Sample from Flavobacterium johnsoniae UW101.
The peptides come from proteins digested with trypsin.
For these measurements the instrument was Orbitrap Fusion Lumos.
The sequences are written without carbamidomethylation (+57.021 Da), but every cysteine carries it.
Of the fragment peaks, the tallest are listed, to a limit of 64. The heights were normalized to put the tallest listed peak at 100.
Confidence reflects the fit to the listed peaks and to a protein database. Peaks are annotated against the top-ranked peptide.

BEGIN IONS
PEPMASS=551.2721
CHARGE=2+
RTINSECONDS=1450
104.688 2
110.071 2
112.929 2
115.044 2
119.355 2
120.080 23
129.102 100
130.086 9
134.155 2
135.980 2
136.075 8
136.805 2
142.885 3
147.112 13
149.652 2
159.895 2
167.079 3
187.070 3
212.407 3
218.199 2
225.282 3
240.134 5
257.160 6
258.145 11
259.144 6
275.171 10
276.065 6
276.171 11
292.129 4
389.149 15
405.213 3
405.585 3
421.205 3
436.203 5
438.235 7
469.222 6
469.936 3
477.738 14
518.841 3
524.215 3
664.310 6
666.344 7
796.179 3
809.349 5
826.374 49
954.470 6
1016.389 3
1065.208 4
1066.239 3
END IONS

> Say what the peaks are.
immonium F 120.080, y1-H2O 129.102, y1-NH3 130.086, immonium Y 136.075, y1 147.112, y2-H2O 257.160, y2-NH3 258.145, b2-NH3 259.144, y2 275.171, internal CD 276.065, b2 276.171, internal YQ 292.129, internal CDL 389.149, internal LYQ 405.213, y3-NH3 421.205, b3 436.203, y3 438.235, y7++ 477.738, b5 664.310, y5 666.344, y6 826.374, y7 954.470

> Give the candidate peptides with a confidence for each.
FKCDLYQK
How sure: firm, 99%

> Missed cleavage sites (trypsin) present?
It contains 1, located after K2.

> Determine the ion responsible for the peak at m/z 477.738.
m/z: 477.738 | Ion: y7++ | Description: the last 7 residues (KCDLYQK), charge 2+